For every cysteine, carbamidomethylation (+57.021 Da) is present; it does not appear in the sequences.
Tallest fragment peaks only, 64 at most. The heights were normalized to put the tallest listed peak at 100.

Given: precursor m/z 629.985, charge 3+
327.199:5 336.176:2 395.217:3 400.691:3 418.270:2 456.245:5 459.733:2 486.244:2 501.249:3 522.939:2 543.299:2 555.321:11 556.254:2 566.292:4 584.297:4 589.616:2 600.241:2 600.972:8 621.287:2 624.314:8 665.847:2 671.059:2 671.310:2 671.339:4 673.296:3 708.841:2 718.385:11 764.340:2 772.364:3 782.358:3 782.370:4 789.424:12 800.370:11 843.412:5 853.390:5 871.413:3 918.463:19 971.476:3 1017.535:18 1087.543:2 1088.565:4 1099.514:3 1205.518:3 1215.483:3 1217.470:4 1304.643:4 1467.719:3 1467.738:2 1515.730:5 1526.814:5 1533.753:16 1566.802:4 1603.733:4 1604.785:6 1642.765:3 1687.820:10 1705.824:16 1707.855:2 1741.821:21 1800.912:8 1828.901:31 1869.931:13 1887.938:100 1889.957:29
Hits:
- SIT[-18.0106]ATQSEAVEAYHTAVK - about even, 45%
- S[-18.0106]ITATQSEAVEAYHTAVK - less likely, 20%
- SITAT[-18.0106]QSEAVEAYHTAVK - less likely, 20%
The fragments leave the site open.
Taxon: Akkermansia muciniphila | Neutral mass: 1886.933 Da
Fragment assignments, taking the likeliest candidate: {"y7++": 395.217, "y4": 418.270, "b5": 456.245, "y8++": 459.733, "y5": 555.321, "b6-H2O": 566.292, "b6": 584.297, "y17+++": 600.972, "p-NH3+++": 624.314, "b7": 671.339, "y6": 718.385, "b8-H2O": 782.370, "y7": 789.424, "b8": 800.370, "a9": 843.412, "b9-H2O": 853.390, "b9": 871.413, "y8": 918.463, "y9": 1017.535, "y10": 1088.565, "b11": 1099.514, "y12": 1304.643, "y14-H2O": 1515.730, "y14": 1533.753, "y15": 1604.785, "b16": 1642.765, "y16": 1687.820, "b17": 1741.821, "y17": 1800.912, "p": 1887.938}

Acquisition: In terms of species, the sample is from Akkermansia muciniphila ATCC BAA-835. Sample details: strain: ATCC BAA-835; treatment: monoculture; medium: BHI base medium; material: cell pellet; time: 24 h. Proteins were digested with trypsin. Instrument: timsTOF Pro.